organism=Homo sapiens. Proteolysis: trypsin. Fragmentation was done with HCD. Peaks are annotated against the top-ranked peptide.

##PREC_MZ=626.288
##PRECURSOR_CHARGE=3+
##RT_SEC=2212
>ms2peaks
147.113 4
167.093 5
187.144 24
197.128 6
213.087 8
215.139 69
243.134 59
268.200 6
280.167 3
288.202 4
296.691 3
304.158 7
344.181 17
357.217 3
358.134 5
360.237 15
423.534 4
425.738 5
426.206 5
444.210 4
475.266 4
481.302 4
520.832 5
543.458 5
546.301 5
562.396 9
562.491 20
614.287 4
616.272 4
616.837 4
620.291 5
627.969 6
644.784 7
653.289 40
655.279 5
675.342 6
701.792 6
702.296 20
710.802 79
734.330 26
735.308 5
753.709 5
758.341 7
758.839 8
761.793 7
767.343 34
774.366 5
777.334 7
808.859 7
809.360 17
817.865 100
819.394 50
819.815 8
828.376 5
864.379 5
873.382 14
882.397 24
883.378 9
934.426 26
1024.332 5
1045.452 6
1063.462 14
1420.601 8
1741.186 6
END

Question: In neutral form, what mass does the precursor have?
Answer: With 1.00728 as the proton mass, (m/z − 1.00728) × 3 = 1875.842 Da.

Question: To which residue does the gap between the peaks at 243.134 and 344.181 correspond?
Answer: The separation is 101.047, consistent with threonine (T) at residue mass 101.048.

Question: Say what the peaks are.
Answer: 147.113 = y1+, 360.237 = y3+, 475.266 = y4+, 546.301 = y5+, 675.342 = y6+, 819.394 = y8+, 934.426 = y9+, 1063.462 = y10+, 653.289 = y13++, 1420.601 = y14+, 710.802 = y14++, 767.343 = y15++, 817.865 = y16++, 882.397 = y17++, 243.134 = b2+, 344.181 = b3+, 1045.452 = y10-H2O+, 616.272 = y12-NH3++, 644.784 = y13-NH3++, 701.792 = y14-H2O++, 702.296 = y14-NH3++, 758.341 = y15-H2O++, 758.839 = y15-NH3++, 808.859 = y16-H2O++, 809.360 = y16-NH3++, 873.382 = y17-H2O++, 828.376 = b16-H2O++, 215.139 = a2+, 620.291 = prec-H2O+++, 358.134 = int. DGGQ

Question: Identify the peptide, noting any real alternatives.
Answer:
1. LETLDGGQEDGSEADRGK (near certain, 99%)

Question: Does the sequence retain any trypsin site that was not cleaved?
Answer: The sequence shows 1: after R16.

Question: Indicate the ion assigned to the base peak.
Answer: The signal at m/z 817.865 is annotated y16++: the last 16 residues (TLDGGQEDGSEADRGK), charge 2+.

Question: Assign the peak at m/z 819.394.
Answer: The peak at m/z 819.394 comes from y8+, that is, the last 8 residues (GSEADRGK), charge 1+.